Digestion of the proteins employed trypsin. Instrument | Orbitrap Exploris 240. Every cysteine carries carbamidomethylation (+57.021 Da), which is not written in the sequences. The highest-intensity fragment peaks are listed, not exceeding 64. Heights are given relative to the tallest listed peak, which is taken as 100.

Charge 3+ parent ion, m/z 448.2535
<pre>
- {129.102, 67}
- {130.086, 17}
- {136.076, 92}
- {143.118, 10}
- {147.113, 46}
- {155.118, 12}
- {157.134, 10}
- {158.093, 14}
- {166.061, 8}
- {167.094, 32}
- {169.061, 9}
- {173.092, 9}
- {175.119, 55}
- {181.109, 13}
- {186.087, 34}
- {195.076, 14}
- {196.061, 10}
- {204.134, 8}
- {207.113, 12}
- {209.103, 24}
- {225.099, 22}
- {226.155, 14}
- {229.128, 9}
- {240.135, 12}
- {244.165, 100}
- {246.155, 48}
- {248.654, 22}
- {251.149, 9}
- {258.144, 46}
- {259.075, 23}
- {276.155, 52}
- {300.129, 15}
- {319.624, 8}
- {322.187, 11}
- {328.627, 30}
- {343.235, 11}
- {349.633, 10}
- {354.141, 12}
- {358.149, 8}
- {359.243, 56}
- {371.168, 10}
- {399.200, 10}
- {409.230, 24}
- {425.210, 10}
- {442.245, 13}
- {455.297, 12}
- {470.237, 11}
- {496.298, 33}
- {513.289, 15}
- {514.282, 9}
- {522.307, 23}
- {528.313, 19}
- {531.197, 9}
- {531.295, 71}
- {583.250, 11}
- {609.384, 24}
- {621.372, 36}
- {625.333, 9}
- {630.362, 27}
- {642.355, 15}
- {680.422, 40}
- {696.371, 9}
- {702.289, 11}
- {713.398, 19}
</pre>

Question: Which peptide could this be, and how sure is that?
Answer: KMVTAVANANVPK
Probability: 99%
Close rivals: n/a

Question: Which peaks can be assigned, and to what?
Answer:
- y1, 147.113
- y2, 244.165
- y3, 343.235
- y5, 528.313
- y6, 642.355
- y7, 713.398
- b5, 531.295
- b6, 630.362
- y1-H2O, 129.102
- y1-NH3, 130.086
- y2-H2O, 226.155
- y6-NH3, 625.333
- y7-NH3, 696.371
- b5-H2O, 513.289
- int(NAN), 300.129
- int(ANAN), 371.168
- int(NANV), 399.200

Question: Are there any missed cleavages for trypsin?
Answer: missed=1; after K1.